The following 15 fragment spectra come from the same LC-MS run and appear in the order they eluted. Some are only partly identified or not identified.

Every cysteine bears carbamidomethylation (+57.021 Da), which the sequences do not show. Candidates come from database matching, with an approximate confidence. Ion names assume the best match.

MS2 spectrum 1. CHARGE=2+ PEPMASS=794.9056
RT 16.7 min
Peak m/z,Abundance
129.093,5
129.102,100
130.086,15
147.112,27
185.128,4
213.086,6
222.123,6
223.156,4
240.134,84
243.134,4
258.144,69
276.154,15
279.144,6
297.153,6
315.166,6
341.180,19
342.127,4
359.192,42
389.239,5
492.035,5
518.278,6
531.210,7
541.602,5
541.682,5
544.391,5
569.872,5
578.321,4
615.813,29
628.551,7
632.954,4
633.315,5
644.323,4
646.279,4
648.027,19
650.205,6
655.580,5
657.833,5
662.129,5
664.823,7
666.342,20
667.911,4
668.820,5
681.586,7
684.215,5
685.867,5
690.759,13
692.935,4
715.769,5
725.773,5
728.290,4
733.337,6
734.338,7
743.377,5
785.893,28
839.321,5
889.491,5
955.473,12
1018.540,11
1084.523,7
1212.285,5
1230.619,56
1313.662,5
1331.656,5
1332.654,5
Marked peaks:
147.11 y1 +K
276.15 y2 +E
389.24 y3 +I
518.28 y4 +E
633.32 y5 +D
1332.65 y11
1313.66 b11
129.10 y1-H2O
130.09 y1-NH3
258.14 y2-H2O
657.83 y11-H2O(2+)
240.13 b2-NH3
785.89 prec-H2O(2+)
Proposed peptides: {"KQQEETLVDEIEK": 0.99}

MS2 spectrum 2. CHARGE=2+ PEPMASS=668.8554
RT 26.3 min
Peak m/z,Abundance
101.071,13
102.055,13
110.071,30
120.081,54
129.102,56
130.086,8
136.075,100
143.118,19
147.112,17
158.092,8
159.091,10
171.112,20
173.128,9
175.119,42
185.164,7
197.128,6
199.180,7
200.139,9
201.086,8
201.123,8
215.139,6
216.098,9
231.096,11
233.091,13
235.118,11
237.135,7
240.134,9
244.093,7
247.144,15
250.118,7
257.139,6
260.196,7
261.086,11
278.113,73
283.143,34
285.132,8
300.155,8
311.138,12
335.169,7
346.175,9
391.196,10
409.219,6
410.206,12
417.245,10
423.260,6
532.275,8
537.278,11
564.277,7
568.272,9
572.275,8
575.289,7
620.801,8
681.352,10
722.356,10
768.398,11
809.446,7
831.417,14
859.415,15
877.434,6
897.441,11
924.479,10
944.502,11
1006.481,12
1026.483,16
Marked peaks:
175.12 y1 +R
568.27 y4 +TYE
681.35 y5 +I
809.45 y6 +K
924.48 y7 +D
171.11 b2 +VA
300.16 b3 +E
158.09 y1-NH3
575.29 y9-NH3(2+)
143.12 a2
102.06 imm. E
136.08 imm. Y
Proposed peptides: {"VAELDKITYER": 0.90}

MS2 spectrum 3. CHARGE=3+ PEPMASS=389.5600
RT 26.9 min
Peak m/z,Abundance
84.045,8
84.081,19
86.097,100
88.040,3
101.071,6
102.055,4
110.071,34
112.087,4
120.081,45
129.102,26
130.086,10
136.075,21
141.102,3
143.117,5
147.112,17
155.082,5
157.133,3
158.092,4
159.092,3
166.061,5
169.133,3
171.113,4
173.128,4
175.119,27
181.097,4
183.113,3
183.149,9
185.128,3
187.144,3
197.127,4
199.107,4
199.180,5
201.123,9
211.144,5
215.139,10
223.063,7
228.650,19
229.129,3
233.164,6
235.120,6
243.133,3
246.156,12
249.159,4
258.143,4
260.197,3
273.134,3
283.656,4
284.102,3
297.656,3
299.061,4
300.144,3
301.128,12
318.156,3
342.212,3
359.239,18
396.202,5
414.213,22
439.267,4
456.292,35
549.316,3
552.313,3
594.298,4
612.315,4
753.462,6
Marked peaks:
175.12 y1 +R
246.16 y2 +A
359.24 y3 +L
456.29 y4 +P
228.65 y4(2+)
753.46 y7 +PTV
414.21 b3 +LYH
612.32 b5 +PT
158.09 y1-NH3
229.13 y2-NH3
342.21 y3-NH3
439.27 y4-NH3
396.20 b3-H2O
594.30 b5-H2O
297.66 b5-H2O(2+)
249.16 a2
157.13 LA-CO internal
169.13 VP-CO internal
171.11 PT-CO internal
173.13 TV-CO internal
181.10 PT-H2O internal
183.11 TV-H2O internal
183.15 PL-CO internal
185.13 LA internal
197.13 VP internal
199.11 PT internal
201.12 TV internal
211.14 PL internal
235.12 HP internal
273.13 YH-CO internal
301.13 YH internal
86.10 imm. L/I
110.07 imm. H
112.09 imm. R-NH3
136.08 imm. Y
Proposed peptides: {"LYHPTVPLAR": 0.99}

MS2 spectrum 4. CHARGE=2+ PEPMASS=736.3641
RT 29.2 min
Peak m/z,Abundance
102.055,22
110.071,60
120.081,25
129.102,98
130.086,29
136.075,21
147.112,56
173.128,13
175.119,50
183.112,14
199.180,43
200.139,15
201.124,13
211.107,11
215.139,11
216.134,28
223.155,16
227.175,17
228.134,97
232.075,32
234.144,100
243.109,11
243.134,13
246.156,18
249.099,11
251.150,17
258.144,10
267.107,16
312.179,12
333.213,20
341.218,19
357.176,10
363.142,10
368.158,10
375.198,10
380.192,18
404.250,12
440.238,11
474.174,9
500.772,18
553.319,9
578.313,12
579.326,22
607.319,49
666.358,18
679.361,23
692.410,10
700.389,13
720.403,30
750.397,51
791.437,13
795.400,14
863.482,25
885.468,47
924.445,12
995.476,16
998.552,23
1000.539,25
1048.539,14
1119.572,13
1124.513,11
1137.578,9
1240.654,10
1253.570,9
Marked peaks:
175.12 y1 +R
312.18 y2 +H
440.24 y3 +Q
553.32 y4 +L
700.39 y5 +F
885.47 y7 +GQ
998.55 y8 +L
1240.65 y10 +NQ
232.08 b2 +AC
474.17 b4 +NQ
110.07 imm. H
120.08 imm. F
Proposed peptides: {"ACNQLGQFLQHR": 0.99}
Looks chimeric with: LNLEHIATSSAVSK (2+, m/z 735.40): y1 147.11, b2 228.13, y2 234.14, y3 333.21, b3 341.22, y4 404.25, y6 578.31, b5 607.32, y7 679.36, b6 720.40, y8 750.40, b7 791.44, y9 863.48, y10 1000.54

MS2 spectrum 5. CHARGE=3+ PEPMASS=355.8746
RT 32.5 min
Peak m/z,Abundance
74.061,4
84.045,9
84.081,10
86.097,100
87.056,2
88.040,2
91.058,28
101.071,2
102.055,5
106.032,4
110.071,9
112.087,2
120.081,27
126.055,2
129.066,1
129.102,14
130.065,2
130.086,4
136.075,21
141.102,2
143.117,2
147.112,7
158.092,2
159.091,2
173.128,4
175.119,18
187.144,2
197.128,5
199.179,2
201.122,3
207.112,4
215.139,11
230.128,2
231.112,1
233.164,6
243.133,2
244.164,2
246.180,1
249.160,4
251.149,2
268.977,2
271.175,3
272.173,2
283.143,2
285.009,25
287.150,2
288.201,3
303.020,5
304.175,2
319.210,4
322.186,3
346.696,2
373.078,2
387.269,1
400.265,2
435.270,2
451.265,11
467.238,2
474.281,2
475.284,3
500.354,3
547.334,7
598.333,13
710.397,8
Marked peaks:
147.11 y1 +K
74.06 y1(2+)
244.16 y2 +P
400.27 y3 +R
547.33 y4 +F
710.40 y5 +Y
243.13 b2 +LE
129.10 y1-H2O
130.09 y1-NH3
215.14 a2
304.18 FR internal
467.24 YFR internal
84.05 imm. E-H2O
84.08 imm. K-NH3
86.10 imm. L/I
102.06 imm. E
112.09 imm. R-NH3
120.08 imm. F
136.08 imm. Y
Proposed peptides: {"LELYFRPK": 0.85, "something unlisted": 0.15}

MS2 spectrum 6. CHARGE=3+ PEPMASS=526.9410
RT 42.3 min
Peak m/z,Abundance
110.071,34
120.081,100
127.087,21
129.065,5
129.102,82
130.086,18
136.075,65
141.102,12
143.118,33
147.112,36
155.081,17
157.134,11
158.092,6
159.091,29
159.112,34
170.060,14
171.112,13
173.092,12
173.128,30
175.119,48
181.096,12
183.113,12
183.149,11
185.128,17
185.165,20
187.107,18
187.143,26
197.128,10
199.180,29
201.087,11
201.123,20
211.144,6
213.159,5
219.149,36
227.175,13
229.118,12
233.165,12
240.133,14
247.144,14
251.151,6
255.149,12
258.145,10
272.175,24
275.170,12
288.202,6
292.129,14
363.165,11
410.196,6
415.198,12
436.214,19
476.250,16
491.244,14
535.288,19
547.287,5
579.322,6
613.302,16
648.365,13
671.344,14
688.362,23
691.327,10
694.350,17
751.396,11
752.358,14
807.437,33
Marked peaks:
147.11 y1 +K
275.17 y2 +Q
491.24 y4 +SE
691.33 y6 +AE
185.13 b2 +IA
476.25 b4 +YQ
129.10 y1-H2O
130.09 y1-NH3
258.15 y2-NH3
157.13 a2
136.08 imm. Y
Proposed peptides: {"IAYQLAVEAESEQK": 0.90}

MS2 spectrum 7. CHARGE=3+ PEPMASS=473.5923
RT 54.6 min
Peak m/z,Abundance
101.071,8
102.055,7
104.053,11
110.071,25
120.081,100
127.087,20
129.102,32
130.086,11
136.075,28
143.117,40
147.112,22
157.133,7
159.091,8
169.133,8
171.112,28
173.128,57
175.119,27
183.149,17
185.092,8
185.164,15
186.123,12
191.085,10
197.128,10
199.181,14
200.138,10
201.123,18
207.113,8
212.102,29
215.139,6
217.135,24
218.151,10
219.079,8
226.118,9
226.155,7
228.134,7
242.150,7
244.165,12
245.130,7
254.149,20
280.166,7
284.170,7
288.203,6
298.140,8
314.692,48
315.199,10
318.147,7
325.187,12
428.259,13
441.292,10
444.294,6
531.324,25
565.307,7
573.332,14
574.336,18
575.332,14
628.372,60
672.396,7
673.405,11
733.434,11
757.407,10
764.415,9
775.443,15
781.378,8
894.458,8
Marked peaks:
147.11 y1 +K
565.31 y4 +DRF
781.38 y6 +TD
894.46 y7 +L
201.12 b2 +SL
129.10 y1-H2O
130.09 y1-NH3
217.14 y3-NH3(2+)
280.17 b3-H2O
173.13 a2
325.19 LPN internal
120.08 imm. F
Proposed peptides: {"SLPNILTDDRFK": 0.90}

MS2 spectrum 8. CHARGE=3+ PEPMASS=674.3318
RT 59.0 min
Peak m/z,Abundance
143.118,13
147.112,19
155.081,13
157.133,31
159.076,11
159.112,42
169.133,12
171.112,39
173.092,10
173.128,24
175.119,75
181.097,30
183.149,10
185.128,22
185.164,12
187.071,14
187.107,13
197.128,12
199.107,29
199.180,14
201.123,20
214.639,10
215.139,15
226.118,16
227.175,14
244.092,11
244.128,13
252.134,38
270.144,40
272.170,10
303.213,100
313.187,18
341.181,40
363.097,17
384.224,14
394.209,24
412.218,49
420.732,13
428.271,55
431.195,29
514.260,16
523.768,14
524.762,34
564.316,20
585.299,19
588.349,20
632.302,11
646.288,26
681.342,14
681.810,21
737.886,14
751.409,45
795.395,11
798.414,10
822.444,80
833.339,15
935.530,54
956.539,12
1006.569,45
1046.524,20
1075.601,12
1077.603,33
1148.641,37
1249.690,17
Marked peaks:
175.12 y1 +R
428.27 y3 +PR
214.64 y3(2+)
524.76 y9(2+)
681.34 y12(2+) +VVD
737.89 y13(2+) +I
795.40 y14(2+) +D
185.13 b2 +LA
157.13 a2
Proposed peptides: {"LASCDIVVDVGGEYDPRR": 0.90}

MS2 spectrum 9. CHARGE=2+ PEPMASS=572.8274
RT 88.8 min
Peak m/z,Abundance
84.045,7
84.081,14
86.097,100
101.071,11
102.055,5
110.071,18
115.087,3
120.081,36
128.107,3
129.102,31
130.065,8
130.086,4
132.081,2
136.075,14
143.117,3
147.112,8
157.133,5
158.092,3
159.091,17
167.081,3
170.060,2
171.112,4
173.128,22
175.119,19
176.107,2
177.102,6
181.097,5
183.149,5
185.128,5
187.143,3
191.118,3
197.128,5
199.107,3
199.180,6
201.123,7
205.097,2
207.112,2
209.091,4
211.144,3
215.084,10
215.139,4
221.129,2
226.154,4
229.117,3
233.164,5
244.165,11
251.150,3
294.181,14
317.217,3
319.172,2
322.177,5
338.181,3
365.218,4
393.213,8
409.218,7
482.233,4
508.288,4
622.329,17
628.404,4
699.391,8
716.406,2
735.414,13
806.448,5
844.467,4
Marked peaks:
175.12 y1 +R
338.18 y2 +Y
409.22 y3 +A
508.29 y4 +V
622.33 y5 +N
735.41 y6 +L
806.45 y7 +A
158.09 y1-NH3
209.09 b2-NH3
322.18 b3-NH3
393.21 b4-NH3
101.07 a1
84.05 imm. Q-NH3
86.10 imm. L/I
136.08 imm. Y
Proposed peptides: {"QPLALNVAYR": 0.99}

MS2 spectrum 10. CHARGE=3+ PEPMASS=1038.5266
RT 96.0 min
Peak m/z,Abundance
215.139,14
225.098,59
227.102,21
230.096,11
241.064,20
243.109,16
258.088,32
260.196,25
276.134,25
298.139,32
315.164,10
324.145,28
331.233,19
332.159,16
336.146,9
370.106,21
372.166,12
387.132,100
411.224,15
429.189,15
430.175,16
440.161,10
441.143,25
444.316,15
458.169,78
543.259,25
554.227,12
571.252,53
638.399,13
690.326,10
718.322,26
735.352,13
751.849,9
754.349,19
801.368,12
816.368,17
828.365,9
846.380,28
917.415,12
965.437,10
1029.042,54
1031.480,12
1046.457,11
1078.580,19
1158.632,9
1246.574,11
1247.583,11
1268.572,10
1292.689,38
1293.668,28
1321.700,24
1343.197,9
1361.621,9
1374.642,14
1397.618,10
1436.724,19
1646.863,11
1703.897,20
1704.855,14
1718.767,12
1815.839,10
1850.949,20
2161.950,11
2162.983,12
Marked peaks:
1029.04 y19(2+)
1078.58 y20(2+) +V
1292.69 y24(2+)
1343.20 y25(2+) +T
243.11 b2 +NQ
225.10 b2-H2O
Proposed peptides: {"NQGETPTTEVPAPFFLPASLSANNTPTRR": 0.60, "something unlisted": 0.40}

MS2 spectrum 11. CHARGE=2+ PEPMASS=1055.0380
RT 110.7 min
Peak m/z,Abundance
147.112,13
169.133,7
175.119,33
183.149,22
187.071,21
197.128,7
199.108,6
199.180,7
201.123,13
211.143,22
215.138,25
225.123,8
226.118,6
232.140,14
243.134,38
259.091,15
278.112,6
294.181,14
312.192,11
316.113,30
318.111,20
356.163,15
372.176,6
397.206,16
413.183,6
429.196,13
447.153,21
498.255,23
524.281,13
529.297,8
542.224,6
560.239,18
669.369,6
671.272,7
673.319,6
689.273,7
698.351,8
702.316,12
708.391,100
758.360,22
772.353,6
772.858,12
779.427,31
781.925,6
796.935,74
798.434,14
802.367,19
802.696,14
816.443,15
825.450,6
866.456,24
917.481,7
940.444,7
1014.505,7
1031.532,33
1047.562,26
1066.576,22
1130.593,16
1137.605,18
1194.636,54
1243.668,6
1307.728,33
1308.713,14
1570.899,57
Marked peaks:
147.11 y1 +K
397.21 y3 +SY
498.26 y4 +T
708.39 y6 +PL
779.43 y7 +A
866.46 y8 +S
1066.58 y10 +SL
1137.61 y11 +A
1194.64 y12 +G
1307.73 y13 +L
243.13 b2 +EL
560.24 b5 +MGE
689.27 b6 +E
802.37 b7 +I
225.12 b2-H2O
356.16 b3-H2O
413.18 b4-H2O
542.22 b5-H2O
671.27 b6-H2O
215.14 a2
183.15 PL-CO internal
187.07 GE internal
201.12 SL internal
211.14 PL internal
259.09 EE internal
294.18 PLT-H2O internal
312.19 PLT internal
316.11 GEE internal
318.11 MGE internal
372.18 EEI internal
429.20 GEEI internal
447.15 MGEE internal
Proposed peptides: {"ELMGEEILGASLSAPLTSYK": 0.99}

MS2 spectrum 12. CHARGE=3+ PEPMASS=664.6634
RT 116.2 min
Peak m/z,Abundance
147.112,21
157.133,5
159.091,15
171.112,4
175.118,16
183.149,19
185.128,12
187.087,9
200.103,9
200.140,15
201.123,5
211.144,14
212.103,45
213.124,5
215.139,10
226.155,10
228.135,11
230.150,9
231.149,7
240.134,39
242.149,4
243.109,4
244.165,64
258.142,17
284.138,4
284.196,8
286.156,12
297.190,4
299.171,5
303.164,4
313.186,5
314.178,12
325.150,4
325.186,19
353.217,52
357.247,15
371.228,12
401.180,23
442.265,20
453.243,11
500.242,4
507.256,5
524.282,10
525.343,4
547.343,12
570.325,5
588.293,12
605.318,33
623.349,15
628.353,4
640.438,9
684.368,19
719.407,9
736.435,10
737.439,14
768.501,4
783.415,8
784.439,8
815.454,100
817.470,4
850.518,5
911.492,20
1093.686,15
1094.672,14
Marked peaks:
175.12 y1 +R
605.32 y4 +PWF
303.16 y4(2+)
815.45 y6 +PL
286.16 b2 +VW
401.18 b3 +D
500.24 b4 +V
588.29 y4-NH3
159.09 imm. W
Proposed peptides: {"VWDVSTETCVPLPWFR": 0.90}

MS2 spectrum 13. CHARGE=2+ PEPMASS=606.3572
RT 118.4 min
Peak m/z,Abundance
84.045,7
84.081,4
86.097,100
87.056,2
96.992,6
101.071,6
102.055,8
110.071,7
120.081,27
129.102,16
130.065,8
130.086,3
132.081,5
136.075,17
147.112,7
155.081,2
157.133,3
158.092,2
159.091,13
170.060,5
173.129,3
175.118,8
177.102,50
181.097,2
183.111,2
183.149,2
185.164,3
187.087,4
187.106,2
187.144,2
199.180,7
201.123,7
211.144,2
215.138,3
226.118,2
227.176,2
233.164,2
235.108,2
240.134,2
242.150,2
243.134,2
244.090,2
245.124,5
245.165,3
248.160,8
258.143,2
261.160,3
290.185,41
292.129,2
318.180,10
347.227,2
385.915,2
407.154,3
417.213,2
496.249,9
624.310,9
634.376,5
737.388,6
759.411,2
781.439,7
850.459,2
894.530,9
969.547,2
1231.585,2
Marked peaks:
147.11 y1 +K
781.44 y6
894.53 y7 +L
318.18 b3 +VAF
129.10 y1-H2O
130.09 y1-NH3
290.19 a3
233.16 FL-CO internal
261.16 FL internal
84.08 imm. K-NH3
86.10 imm. L/I
87.06 imm. N
110.07 imm. H
120.08 imm. F
Proposed peptides: {"VAFLRLNHNK": 0.90}
Looks chimeric with: YQDWGWEILQSFSR (3+, m/z 605.62): y1 175.12, b2 292.13, b3 407.15, y4 496.25, y5 624.31, y6 737.39

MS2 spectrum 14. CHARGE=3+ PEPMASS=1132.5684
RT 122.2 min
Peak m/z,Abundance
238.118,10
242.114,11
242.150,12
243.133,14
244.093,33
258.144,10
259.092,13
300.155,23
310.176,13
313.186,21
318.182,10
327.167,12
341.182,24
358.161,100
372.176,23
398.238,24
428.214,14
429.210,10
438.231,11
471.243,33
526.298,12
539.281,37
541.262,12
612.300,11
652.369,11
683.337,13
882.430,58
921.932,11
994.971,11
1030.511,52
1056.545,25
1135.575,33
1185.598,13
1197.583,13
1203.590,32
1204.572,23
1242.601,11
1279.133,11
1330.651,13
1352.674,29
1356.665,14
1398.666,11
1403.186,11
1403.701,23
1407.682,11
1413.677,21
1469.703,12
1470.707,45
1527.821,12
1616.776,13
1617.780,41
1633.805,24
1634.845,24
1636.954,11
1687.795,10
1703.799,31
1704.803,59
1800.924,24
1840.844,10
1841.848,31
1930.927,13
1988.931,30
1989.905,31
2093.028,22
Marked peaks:
310.18 y2 +YK
438.23 y3 +Q
539.28 y4 +T
652.37 y5 +L
1527.82 y12
1800.92 y15 +SGE
2093.03 y17 +YE
1242.60 y20(2+) +DYL
358.16 b3 +VEE
471.24 b4 +I
1470.71 b25-H2O(2+)
1616.78 b27-NH3(2+)
372.18 EEI internal
Proposed peptides: {"VEEILEQADYLYESGETEKLYQLLTQYK": 0.90}

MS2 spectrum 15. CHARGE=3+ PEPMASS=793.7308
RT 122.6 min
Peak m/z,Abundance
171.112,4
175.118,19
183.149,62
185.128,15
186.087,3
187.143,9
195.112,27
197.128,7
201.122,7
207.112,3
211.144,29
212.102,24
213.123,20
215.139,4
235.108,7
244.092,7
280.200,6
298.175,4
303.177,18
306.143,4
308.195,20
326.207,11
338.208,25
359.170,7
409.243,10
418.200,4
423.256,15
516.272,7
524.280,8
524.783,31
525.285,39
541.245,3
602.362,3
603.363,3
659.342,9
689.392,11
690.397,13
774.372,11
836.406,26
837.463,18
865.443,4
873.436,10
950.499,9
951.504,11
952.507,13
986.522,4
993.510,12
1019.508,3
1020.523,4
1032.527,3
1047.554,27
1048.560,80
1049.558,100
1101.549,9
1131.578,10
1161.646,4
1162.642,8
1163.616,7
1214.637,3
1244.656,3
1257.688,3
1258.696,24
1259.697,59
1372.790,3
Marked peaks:
175.12 y1 +R
303.18 y2 +Q
418.20 y3 +D
659.34 y5 +QI
774.37 y6 +D
873.44 y7 +V
986.52 y8 +L
1101.55 y9 +D
1214.64 y10 +L
338.21 b3 +[-17.0265]-QIL
409.24 b4 +A
207.11 b2-H2O
197.13 a2
Proposed peptides: {"[-17.0265]-QILAADAGADAGQLDLVDQIDQR": 0.90}

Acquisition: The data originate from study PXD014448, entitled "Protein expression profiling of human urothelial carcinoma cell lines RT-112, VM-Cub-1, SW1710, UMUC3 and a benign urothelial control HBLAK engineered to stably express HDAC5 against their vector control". Origin (species): Homo sapiens. Recorded for this sample: strain: VM-CUB-1; material: cultured cells; genotype: HDAC5 overexpression (lentiviral); health: urothelial carcinoma; medium: DMEM GlutaMAX with 10% fetal calf serum. Enzymatic digestion was performed using trypsin. Note that the data were acquired on Q Exactive with HCD fragmentation.